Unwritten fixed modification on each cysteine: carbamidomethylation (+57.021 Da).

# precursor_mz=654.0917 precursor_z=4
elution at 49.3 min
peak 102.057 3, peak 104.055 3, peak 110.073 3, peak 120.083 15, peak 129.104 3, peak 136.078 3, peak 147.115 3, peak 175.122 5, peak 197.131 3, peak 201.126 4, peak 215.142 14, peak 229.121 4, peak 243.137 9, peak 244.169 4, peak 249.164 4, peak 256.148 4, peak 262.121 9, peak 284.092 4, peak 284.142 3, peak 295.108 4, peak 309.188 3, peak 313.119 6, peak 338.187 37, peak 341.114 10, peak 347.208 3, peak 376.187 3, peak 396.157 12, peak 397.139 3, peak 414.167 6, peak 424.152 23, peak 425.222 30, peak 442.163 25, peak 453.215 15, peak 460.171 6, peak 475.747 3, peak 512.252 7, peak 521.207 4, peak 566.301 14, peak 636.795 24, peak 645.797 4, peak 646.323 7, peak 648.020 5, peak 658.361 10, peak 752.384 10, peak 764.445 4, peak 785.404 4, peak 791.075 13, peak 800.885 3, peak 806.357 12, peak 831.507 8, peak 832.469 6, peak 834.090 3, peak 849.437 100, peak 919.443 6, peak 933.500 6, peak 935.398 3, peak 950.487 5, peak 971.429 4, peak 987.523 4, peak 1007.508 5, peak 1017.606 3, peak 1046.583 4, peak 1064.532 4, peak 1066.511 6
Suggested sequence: LETLFRPFNNEQHSEIPVDATR
Confidence in the match: probable
Modified residues: none
Molecular formula: C115H177N33O37
Theoretical neutral mass: 2612.2983 Da
Mass error: +15.1 ppm
Observed mass: 2612.338 Da
Stretches of unproven order: T3-H13, S14-I16, P17-D19, A20-T21
Annotation:
| m/z | ion |
|---|---|
| 102.057 | Imm-E |
| 110.073 | Imm-H |
| 120.083 | Imm-F |
| 175.122 | y1 |
| 215.142 | a2 |
| 243.137 | b2 |
| 347.208 | y3 |
| 658.361 | y6 |
| 791.075 | y20(3+) |
| 834.090 | y21(3+) |
| 987.523 | y9 |
Likely also present: QLSKPQVLFLCGNVGDGK [z=3] - y1 147.115, y4 376.187, y7 646.323, y8 806.357, y9 919.443, y10 1066.511

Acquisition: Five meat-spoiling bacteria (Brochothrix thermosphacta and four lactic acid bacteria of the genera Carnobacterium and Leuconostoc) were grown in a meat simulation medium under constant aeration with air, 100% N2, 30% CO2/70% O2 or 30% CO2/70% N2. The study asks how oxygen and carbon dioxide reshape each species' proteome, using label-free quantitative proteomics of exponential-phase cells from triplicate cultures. Recorded for this sample: material: bacterial cells; medium: meat simulation medium; time: exponential growth phase. The enzyme used for digestion was trypsin. Spectra were recorded on Q Exactive HF-X using HCD fragmentation.